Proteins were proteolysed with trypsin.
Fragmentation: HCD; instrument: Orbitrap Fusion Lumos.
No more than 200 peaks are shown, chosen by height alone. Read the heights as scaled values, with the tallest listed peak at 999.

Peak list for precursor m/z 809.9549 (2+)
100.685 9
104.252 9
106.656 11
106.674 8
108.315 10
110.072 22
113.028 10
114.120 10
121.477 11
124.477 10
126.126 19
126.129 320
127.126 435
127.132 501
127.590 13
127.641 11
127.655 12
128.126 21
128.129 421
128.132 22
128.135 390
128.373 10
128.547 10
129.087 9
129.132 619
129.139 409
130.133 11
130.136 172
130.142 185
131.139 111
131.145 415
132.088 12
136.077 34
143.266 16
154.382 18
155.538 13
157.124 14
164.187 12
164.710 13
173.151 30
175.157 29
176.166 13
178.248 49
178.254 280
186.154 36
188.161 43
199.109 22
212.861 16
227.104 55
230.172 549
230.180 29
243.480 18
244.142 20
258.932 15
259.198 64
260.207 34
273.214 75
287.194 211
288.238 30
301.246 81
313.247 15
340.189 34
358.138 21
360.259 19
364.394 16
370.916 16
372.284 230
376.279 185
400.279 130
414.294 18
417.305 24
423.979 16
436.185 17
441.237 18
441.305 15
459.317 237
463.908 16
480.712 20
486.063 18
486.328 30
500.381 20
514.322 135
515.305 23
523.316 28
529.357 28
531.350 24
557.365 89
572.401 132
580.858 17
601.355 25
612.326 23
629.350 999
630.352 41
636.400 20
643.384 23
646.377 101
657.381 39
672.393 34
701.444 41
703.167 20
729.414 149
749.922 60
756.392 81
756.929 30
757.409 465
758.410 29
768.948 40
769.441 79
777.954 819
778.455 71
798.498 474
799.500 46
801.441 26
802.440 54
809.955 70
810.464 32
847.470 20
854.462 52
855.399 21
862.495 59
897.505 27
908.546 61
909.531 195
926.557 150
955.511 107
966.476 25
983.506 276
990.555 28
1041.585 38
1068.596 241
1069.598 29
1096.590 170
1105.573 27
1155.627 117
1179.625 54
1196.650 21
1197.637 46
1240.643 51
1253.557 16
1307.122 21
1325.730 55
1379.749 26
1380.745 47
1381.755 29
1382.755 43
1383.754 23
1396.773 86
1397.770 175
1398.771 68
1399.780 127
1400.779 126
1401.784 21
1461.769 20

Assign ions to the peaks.
y1 +K[TMT6plex] 376.279, y2 +M[Oxidation] 523.316, y3 +I 636.400, y5 +PE 862.495, y6 +Q 990.555, b1 +[TMT6plex]-G 287.194, b2 +I 400.279, b3 +N 514.322, b4 +D 629.350, b5 +Q 757.409, b6 +P 854.462, b7 +E 983.506, b8 +I 1096.590, y2-64 459.317, y3-64 572.401, y4-64 701.444, y5-64 798.498, y6-64 926.557, y7-64 1041.585, y8-64 1155.627, b4-17 612.326, b7-17 966.476, b9-64 1179.625, a1 259.198, a2 372.284, a3 486.328, a4 601.355, a5 729.414, a7 955.511, a8 1068.596, parent-64(2+) 777.954, parent-17(2+) 801.441, parent(2+) 809.955, int(PEI) 340.189, int(NDQ) 358.138, cleaved tag 230.172, reporter ion 126.126, reporter ion 126.129, reporter ion 127.126, reporter ion 127.132, reporter ion 128.126, reporter ion 128.129, reporter ion 128.132, reporter ion 128.135, reporter ion 129.132, reporter ion 129.139, reporter ion 130.133, reporter ion 130.136, reporter ion 130.142, reporter ion 131.139, reporter ion 131.145, b4 M+1 630.352, b5 M+1 758.410, parent-64(2+) M+1 778.455, y5-64 M+1 799.500, a8 M+1 1069.598

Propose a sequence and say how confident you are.
[TMT6plex]-GINDQPEIM[Oxidation]K[TMT6plex]
Estimated confidence: 99%

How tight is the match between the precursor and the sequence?
+9.3 ppm, based on a calculated m/z of 809.9474.